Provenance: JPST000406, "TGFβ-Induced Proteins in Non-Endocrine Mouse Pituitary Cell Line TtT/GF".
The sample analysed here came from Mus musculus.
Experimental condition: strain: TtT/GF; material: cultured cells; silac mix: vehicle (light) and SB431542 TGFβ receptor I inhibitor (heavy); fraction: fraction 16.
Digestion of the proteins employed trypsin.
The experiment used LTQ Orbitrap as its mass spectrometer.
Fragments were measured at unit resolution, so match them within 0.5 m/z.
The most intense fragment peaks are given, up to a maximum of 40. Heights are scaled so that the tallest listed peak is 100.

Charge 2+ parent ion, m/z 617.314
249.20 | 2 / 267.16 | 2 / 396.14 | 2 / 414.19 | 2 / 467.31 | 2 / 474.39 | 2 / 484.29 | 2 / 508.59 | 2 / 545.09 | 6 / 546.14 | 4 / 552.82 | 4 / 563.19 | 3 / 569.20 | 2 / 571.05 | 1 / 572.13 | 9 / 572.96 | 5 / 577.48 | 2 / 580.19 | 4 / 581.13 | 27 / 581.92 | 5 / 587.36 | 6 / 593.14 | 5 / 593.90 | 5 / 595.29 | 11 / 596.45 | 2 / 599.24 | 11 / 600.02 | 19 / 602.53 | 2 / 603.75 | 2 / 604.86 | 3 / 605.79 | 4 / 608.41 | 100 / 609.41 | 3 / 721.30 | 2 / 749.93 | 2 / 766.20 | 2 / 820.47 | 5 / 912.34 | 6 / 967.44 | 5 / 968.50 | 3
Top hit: EHFAQFGHVR[Label:13C(6)]
Confidence: moderate
Alternative assignments: none close
Precursor neutral mass: 1232.613 Da
Identified fragments: 608.41 prec-H2O^2, 595.29 b5-H2O, 967.44 y8, 820.47 y7, 552.82 y9^2, 968.50 y8 13C, 414.19 b3, 474.39 y4, 249.20 b2-H2O, 484.29 y8^2, 596.45 b5-H2O 13C